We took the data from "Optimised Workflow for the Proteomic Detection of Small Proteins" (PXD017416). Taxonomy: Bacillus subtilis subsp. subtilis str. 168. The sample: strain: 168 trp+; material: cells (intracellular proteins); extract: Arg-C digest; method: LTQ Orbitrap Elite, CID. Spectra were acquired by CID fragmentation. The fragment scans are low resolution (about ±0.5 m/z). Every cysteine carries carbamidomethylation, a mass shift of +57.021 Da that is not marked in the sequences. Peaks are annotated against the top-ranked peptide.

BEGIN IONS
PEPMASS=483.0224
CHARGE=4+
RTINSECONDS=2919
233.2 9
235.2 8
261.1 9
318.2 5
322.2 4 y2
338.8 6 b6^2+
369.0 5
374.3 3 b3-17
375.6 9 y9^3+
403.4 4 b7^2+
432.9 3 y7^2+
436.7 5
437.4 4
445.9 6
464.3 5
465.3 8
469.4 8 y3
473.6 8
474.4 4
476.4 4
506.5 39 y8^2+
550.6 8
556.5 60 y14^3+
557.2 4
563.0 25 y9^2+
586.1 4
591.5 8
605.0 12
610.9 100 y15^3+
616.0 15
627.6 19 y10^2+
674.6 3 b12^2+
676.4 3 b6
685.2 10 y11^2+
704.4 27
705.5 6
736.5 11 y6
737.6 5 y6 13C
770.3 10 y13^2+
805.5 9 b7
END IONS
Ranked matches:
- VYKAVDEIFKPGLFFR (99%)
Mods: none
Calculated mass: 1928.0560 Da
Precursor mass error: +2.3 ppm
Share of listed intensity explained: 67%
Protein: Phosphoribosylamine--glycine ligase (purD, P12039)
Position in protein: 394-409
Measured neutral mass: 1928.060 Da
Order taken from the database: A4-V5, P11-G12, F15-R16